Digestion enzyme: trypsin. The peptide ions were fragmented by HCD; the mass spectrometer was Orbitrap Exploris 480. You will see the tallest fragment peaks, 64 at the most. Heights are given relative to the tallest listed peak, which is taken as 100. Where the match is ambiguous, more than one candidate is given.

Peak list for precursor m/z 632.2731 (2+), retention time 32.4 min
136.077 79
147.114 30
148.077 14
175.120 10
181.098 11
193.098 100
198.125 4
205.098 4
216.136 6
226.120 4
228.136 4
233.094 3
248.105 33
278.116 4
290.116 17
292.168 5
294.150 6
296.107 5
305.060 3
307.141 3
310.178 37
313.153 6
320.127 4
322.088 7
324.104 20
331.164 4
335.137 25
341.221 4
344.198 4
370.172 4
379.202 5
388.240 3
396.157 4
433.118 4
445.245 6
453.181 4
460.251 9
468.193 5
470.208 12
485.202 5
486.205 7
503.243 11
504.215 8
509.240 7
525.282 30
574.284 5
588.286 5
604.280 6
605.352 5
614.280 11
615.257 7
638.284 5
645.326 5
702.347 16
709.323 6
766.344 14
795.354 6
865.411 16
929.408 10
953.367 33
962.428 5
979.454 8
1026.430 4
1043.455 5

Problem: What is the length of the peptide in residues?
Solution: Number of residues: 10.

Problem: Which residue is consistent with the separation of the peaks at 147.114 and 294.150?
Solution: Spacing 147.036 -> methionine (M) with oxidation, residue mass 147.035.

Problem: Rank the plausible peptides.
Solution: [Carbamidomethyl]-YNYGAETNM[Oxidation]K, 0.90

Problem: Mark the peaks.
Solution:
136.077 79 Y immonium
147.114 30 y(1)
148.077 14 unassigned
175.120 10 unassigned
181.098 11 unassigned
193.098 100 a(1)
198.125 4 unassigned
205.098 4 unassigned
216.136 6 unassigned
226.120 4 unassigned
228.136 4 unassigned
233.094 3 unassigned
248.105 33 unassigned
278.116 4 int. NY
290.116 17 unassigned
292.168 5 unassigned
294.150 6 y(2)
296.107 5 unassigned
305.060 3 unassigned
307.141 3 a(2)
310.178 37 unassigned
313.153 6 unassigned
320.127 4 unassigned
322.088 7 unassigned
324.104 20 unassigned
331.164 4 unassigned
335.137 25 b(2)
341.221 4 unassigned
344.198 4 y(3)-CH4SO
370.172 4 unassigned
379.202 5 unassigned
388.240 3 unassigned
396.157 4 unassigned
433.118 4 unassigned
445.245 6 y(4)-CH4SO
453.181 4 unassigned
460.251 9 unassigned
468.193 5 unassigned
470.208 12 a(3)
485.202 5 unassigned
486.205 7 unassigned
503.243 11 unassigned
504.215 8 unassigned
509.240 7 y(4)
525.282 30 unassigned
574.284 5 y(5)-CH4SO
588.286 5 unassigned
604.280 6 unassigned
605.352 5 unassigned
614.280 11 unassigned
615.257 7 unassigned
638.284 5 y(5)
645.326 5 y(6)-CH4SO
702.347 16 y(7)-CH4SO
709.323 6 y(6)
766.344 14 y(7)
795.354 6 unassigned
865.411 16 y(8)-CH4SO
929.408 10 y(8)
953.367 33 b(8)-NH3
962.428 5 unassigned
979.454 8 y(9)-CH4SO
1026.430 4 y(9)-NH3
1043.455 5 y(9)

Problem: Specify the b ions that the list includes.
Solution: b2.

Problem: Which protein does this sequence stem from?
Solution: Egg-specific protein (693022, Q17219), residues 466 to 475.